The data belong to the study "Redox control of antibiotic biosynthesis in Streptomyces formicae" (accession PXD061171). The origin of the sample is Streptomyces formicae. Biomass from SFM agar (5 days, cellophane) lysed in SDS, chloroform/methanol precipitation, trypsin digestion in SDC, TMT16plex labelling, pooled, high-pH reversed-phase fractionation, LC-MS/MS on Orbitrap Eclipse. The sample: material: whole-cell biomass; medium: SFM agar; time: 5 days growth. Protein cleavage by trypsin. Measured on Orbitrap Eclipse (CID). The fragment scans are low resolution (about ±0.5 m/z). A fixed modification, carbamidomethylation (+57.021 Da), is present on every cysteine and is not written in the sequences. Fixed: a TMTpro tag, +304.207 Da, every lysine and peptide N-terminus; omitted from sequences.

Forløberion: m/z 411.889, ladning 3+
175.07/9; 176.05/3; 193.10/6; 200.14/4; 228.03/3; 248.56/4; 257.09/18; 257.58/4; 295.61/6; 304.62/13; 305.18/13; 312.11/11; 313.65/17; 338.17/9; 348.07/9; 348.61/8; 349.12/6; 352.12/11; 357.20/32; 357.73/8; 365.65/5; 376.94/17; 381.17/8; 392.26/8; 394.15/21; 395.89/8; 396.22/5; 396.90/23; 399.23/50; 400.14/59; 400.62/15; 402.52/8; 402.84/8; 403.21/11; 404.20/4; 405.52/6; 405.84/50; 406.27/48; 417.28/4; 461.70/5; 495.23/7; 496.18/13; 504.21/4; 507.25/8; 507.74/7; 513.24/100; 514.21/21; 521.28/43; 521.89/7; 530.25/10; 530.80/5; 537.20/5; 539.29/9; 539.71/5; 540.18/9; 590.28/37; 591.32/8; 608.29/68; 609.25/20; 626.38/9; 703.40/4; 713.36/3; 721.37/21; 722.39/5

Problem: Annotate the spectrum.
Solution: 175.07 = y1; 200.14 = y3²⁺; 257.09 = y4²⁺; 304.62 = y5-H2O²⁺ or b3²⁺; 312.11 = y2; 313.65 = y5²⁺; 357.20 = y6²⁺; 381.17 = y3-H2O; 392.26 = b1; 399.23 = y3; 405.84 = precursor-H2O³⁺; 461.70 = b6²⁺; 495.23 = y4-H2O; 496.18 = y4-NH3; 513.24 = y4; 514.21 = y4+i; 521.28 = b2; 530.25 = b7²⁺; 590.28 = b3-H2O; 591.32 = b3-H2O+i; 608.29 = b3; 609.25 = b3+i; 626.38 = y5; 703.40 = b4-H2O; 713.36 = y6; 721.37 = b4; 722.39 = b4+i

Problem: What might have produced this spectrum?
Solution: SESLNSHR (confidence 99%)

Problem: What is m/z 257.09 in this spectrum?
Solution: The peak at m/z 257.09 belongs to y4²⁺, i.e. the last 4 residues (NSHR), charge 2+.

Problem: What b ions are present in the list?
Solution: b1, b2, b3, b4, b6 and b7.

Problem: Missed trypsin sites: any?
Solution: No missed cleavages.